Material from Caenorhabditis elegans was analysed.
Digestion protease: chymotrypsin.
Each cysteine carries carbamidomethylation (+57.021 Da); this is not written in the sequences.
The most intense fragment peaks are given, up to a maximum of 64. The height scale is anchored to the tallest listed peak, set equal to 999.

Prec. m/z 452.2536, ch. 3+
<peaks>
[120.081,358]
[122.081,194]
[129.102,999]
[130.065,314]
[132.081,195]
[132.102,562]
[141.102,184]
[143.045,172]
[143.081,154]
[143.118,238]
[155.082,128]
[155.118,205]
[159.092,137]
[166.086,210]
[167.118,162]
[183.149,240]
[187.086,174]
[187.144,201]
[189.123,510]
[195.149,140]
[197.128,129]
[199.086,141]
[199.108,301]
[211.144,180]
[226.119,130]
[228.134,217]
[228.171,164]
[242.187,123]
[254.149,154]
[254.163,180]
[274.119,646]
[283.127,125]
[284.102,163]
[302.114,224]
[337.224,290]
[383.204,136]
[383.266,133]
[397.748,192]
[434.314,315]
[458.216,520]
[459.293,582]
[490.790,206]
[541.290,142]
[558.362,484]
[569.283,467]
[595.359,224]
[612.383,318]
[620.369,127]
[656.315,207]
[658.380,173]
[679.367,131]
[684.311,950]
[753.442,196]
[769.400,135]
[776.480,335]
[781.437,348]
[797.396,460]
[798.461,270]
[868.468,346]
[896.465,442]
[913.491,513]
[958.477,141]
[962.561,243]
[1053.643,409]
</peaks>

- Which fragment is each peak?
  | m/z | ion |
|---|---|
| 132.102 | y1+ +L |
| 189.123 | y2+ +G |
| 459.293 | y5+ +KAA |
| 558.362 | y6+ +V |
| 1053.643 | y10+ |
| 620.369 | y11++ +W |
| 302.114 | b2+ +DW |
| 458.216 | b3+ +R |
| 684.311 | b5+ +PE |
| 797.396 | b6+ +L |
| 896.465 | b7+ +V |
| 284.102 | b2-H2O+ |
| 274.119 | a2+ |
| 656.315 | a5+ |
| 769.400 | a6+ |
| 868.468 | a7+ |
| 383.204 | int. RPE |
| 569.283 | int. WRPE |
| 159.092 | immonium W |

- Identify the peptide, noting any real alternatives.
  DWRPELVKAAGL
Certainty: 0.99

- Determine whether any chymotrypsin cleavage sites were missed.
  Yes, 2; the enzyme did not cut after W2 and L6.

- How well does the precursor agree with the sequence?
  -1.1 ppm, based on a calculated m/z of 452.2541.

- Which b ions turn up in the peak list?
  b2, b3, b5, b6 and b7.

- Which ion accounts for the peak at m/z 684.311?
  For m/z 684.311, the assignment is b5+: the first 5 residues (DWRPE), charge 1+.